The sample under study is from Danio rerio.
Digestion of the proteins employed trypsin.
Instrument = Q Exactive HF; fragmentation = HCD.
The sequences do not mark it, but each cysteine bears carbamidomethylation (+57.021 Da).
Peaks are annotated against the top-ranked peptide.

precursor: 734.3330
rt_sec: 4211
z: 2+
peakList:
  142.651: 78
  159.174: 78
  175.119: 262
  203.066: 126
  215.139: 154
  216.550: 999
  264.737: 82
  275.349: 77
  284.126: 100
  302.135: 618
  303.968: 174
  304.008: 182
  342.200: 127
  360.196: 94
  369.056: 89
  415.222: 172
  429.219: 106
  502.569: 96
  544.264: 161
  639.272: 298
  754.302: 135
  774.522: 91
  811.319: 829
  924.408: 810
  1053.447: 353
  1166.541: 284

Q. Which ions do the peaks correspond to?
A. y1 (175.12), y5 (639.27), y6 (754.30), y7 (811.32), y8 (924.41), y9 (1053.45), y10 (1166.54), b2 (203.07), b3 (302.14), b4 (415.22), b5 (544.26), b3-H2O (284.13)

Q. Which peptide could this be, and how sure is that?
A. SDVLELGDSDFDR
Posterior probability: 0.99

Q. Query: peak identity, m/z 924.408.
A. The m/z 924.408 peak is y8, meaning the last 8 residues (LGDSDFDR), charge 1+.

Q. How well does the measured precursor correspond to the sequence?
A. -0.7 ppm, based on a calculated m/z of 734.3335.

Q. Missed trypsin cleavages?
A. Zero.